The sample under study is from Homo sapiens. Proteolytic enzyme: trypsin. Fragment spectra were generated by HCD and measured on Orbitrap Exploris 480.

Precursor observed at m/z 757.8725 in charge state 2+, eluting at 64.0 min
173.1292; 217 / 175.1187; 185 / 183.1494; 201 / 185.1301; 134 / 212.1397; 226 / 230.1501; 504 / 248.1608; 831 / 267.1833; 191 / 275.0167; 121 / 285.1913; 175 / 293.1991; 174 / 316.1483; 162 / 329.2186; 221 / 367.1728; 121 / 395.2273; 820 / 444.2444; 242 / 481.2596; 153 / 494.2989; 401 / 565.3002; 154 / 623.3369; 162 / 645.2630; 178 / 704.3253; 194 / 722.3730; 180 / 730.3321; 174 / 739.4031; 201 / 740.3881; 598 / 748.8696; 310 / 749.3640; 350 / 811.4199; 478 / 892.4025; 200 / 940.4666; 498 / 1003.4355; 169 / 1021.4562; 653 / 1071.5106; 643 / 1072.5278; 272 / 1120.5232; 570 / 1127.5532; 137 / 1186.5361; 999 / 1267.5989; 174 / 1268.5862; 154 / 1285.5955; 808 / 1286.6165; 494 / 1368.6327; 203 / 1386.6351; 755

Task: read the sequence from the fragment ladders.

The neutral mass of the precursor (m/z 757.8725, 2+) is 1513.730 Da.

The y ladder begins at 19.018 (water plus a proton) and is read from the C-terminus:
y2 248.1608: +229.1430 = a gap that may be K + T (this step gives no order)
y3 395.2273: +147.0665 = F
y4 494.2989: +99.0716 = V
y5 623.3369: +129.0380 = E
y7 811.4199: +188.0830 = a gap that may be S + T (this step gives no order)
y8 940.4666: +129.0467 = E
y9 1071.5106: +131.0440 = M
y10 1186.5361: +115.0255 = D
y11 1285.5955: +99.0594 = V
y12 1386.6351: +101.0396 = T
MH+ exceeds the last y ion by 128.10, corresponding to K

b series, N-terminal residue first, counted from a proton (1.007):
b2 230.1501: +229.1428 = a gap that may be K + T (this step gives no order)
b3 329.2186: +99.0685 = V
b4 444.2444: +115.0258 = D
b6 704.3253: +260.0809 = a gap that may be E + M (this step gives no order)
b8 892.4025: +188.0772 = a gap that may be G + M, or S + T (this step gives no order)
b9 1021.4562: +129.0537 = E
b10 1120.5232: +99.0670 = V
b11 1267.5989: +147.0757 = F
b12 1368.6327: +101.0338 = T
Taking water and the last b ion from MH+ leaves 128.09 = K

Partial sequence: KTVDME(188.0772 Da)EVFTK.

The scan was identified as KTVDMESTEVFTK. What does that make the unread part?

ST weighs 188.080, for the gap of 188.0772.
Its calculated mass is 1513.733 Da, and the precursor gives 1513.730.

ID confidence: 99%
Peak assignments:
y10+: 1186.54
y2+: 248.16
y3+: 395.23
y11+: 1285.60
y12+: 1386.64
b9+: 1021.46
y9+: 1071.51
b10+: 1120.52
b2+: 230.15
y8+: 940.47
y7+: 811.42
y4+: 494.30
parent-NH3++: 749.36
parent-H2O++: 748.87
b4+: 444.24
b2-H2O+: 212.14
b3+: 329.22
b12+: 1368.63
b8+: 892.40
b6+: 704.33
b11+: 1267.60
b9-H2O+: 1003.44
TVD internal: 316.15
y5+: 623.34
y11-NH3+: 1268.59